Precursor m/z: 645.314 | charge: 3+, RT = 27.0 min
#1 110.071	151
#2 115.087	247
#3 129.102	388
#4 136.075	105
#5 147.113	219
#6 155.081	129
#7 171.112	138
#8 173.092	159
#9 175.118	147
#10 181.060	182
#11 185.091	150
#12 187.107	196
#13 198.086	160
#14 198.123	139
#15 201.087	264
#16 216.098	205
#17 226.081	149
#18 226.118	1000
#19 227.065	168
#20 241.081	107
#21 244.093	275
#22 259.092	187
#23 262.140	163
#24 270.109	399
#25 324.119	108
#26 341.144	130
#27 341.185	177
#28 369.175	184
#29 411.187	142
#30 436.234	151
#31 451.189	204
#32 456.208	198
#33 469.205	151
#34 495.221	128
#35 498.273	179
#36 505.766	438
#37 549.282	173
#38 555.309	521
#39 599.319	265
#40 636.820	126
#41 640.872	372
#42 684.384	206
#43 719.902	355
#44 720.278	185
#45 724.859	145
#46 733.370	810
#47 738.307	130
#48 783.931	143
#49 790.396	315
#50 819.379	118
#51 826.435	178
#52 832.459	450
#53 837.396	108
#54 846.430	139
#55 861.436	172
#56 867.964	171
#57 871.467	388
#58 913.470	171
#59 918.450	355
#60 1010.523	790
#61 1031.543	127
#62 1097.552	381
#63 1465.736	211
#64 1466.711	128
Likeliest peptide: QDPQPGDVSPSNITHVDK, probability 0.99
Chemical formula: C81H128N24O31
Bonds covered: 12 of 17
Neutral mass: 1932.920 Da
Peak identities:
- 110.071: imm(H)
- 129.102: y1-H2O
- 147.113: y1
- 216.098: a2
- 226.081: b2-H2O
- 227.065: b2-NH3
- 244.093: b2
- 262.140: y2
- 270.109: int PGD
- 324.119: b3-NH3
- 341.144: b3
- 369.175: int PGDV
- 451.189: b4-H2O
- 456.208: int PGDVS
- 469.205: b4
- 495.221: int PQPGD
- 498.273: y4
- 505.766: y9++
- 549.282: y10++
- 599.319: y5
- 724.859: y14-NH3++
- 733.370: y14++
- 738.307: b7
- 819.379: b8-H2O
- 826.435: y7
- 837.396: y16-NH3++
- 913.470: y8
- 1010.523: y9
- 1097.552: y10
- 1465.736: y14

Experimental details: Sample conditions: run type: standard. Peptide fragmentation: HCD. Sample: chemically synthesised peptides.